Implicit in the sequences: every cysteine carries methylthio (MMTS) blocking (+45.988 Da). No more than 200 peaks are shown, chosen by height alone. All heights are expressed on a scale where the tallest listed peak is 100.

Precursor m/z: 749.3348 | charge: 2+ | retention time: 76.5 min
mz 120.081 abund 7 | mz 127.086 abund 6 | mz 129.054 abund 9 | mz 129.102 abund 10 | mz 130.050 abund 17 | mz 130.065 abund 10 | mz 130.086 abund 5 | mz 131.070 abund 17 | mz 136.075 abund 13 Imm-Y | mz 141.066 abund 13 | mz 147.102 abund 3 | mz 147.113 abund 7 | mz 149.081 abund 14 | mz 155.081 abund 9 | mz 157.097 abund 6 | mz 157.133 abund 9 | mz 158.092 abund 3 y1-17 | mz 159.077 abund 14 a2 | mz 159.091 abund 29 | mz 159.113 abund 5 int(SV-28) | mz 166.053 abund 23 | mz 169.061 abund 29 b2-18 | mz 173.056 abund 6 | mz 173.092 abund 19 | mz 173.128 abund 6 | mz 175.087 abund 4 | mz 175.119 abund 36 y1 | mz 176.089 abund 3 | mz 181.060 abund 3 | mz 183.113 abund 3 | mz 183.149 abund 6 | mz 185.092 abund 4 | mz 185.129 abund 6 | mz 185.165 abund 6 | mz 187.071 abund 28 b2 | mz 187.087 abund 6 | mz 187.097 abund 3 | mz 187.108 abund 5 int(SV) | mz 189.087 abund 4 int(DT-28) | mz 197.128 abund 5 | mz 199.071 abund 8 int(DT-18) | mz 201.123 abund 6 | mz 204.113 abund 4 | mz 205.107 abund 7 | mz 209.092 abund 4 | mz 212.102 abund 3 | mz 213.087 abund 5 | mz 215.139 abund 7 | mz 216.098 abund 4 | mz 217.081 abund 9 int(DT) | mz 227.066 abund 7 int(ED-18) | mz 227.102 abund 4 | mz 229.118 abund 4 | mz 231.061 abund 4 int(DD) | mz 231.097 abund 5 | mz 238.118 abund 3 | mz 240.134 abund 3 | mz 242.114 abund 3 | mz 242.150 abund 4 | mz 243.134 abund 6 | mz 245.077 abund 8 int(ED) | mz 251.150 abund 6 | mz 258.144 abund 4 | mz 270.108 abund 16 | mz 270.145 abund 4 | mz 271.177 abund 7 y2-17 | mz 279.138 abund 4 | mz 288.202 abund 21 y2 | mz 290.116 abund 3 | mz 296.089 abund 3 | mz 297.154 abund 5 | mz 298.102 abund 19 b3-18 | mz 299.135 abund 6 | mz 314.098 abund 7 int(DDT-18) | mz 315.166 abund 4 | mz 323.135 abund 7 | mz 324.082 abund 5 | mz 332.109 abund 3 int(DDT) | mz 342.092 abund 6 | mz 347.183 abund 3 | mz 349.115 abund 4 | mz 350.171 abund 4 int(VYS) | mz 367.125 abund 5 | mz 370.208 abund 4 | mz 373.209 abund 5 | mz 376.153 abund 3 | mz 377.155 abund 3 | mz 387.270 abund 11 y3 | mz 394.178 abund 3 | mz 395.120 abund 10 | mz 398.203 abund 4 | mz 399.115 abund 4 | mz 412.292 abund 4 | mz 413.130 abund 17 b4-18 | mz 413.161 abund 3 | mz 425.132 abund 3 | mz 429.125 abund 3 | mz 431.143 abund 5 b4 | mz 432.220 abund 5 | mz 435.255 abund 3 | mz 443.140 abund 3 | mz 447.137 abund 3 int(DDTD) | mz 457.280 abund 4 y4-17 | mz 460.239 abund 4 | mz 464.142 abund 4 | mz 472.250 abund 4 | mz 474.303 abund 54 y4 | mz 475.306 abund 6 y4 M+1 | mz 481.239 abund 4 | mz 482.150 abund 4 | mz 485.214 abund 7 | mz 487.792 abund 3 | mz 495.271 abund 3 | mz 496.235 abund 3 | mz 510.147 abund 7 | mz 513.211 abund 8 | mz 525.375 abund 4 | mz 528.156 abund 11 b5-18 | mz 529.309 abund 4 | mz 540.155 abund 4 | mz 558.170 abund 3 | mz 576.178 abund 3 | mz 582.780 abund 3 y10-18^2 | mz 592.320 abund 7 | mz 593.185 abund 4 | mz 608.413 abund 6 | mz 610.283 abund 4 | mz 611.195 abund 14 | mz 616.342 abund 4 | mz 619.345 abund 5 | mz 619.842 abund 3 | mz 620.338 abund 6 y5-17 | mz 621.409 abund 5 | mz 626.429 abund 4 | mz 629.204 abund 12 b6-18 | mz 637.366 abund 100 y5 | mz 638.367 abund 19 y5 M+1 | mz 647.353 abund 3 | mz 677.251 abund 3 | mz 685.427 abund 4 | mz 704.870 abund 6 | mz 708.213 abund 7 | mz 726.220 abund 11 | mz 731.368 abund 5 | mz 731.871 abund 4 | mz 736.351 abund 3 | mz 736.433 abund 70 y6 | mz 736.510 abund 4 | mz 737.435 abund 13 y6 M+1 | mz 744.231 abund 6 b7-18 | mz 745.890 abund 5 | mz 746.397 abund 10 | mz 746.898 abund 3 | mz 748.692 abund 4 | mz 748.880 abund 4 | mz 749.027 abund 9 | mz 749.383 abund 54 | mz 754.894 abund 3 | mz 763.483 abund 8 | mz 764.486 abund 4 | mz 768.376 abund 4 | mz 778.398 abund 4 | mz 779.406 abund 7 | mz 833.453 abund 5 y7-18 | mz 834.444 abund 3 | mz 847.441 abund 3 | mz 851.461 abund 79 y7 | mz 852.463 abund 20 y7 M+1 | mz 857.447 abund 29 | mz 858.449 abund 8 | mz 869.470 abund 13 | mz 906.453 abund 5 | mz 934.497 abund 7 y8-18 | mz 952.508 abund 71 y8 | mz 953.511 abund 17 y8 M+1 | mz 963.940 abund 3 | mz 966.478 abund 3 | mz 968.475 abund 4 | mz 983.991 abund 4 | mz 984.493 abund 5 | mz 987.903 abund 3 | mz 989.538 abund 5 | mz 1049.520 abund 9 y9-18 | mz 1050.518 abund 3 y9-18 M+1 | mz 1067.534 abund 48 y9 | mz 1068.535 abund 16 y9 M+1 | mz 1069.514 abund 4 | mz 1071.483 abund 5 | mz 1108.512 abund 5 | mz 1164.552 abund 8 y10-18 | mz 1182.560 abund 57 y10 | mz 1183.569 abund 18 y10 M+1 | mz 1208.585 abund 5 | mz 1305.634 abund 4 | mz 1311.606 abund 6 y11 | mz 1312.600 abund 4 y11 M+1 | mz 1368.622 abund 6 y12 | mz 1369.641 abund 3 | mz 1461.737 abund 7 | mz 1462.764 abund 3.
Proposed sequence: EGEDDTDVYSVIR 0.99
PTMs: none

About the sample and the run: Source species: Marchantia polymorpha. Proteolysis: trypsin. Spectra from Orbitrap Exploris 480, fragmentation method HCD.